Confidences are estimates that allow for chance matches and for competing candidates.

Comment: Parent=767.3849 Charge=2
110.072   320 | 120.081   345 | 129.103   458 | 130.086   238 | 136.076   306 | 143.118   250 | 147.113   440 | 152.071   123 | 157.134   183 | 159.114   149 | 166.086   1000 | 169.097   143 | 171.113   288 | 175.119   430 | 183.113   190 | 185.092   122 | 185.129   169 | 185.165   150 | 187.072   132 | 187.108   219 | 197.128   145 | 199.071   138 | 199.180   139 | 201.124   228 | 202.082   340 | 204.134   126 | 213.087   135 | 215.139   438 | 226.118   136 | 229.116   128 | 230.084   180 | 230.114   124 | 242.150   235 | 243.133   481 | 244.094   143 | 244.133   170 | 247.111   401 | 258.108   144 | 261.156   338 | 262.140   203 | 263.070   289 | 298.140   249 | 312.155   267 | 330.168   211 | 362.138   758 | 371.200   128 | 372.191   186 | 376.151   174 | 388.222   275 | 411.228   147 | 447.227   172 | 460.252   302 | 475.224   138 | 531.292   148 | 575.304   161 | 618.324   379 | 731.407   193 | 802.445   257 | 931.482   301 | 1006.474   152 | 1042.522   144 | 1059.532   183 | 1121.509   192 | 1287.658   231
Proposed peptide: VM[+15.9949]DLQEALSAAQNK (confidence 99%)
Modified residues: oxidation on M2 | Elemental formula: C63H108N18O24S | Theoretical neutral mass: 1532.7505 Da | Intensity explained: 39% | Cleavages seen: 11 of 13 | From protein: Myosin-1 (myo-1, P02567) | Residues whose order the peaks leave open: V1-M2, A11-Q12
Peak annotations: y1-H2O at 129.10 | y1-NH3 at 130.09 | y1 at 147.11 | b2-CH4SO at 183.11 | internal SAA at 230.11 | y2-NH3 at 244.13 | b2 at 247.11 | y2 at 261.16 | b3-CH4SO at 298.14 | b3 at 362.14 | y3-NH3 at 372.19 | internal M[+15.9949]DL at 376.15 | a4 at 447.23 | y4 at 460.25 | b4 at 475.22 | y5 at 531.29 | y6 at 618.32 | y7 at 731.41 | y8 at 802.45 | y9 at 931.48 | y10-NH3 at 1042.52 | y10 at 1059.53 | y12 at 1287.66

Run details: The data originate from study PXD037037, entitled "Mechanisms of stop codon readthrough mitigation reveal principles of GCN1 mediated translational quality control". Species listed for the study: Caenorhabditis elegans and Homo sapiens. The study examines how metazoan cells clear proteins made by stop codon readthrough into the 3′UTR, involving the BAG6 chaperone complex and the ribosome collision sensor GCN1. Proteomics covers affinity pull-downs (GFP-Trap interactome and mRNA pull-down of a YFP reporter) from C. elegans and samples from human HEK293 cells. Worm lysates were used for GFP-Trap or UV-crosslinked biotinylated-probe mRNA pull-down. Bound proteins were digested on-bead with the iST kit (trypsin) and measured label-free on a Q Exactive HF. Enzyme: trypsin. Acquisition details: instrument Q Exactive HF, fragmentation HCD.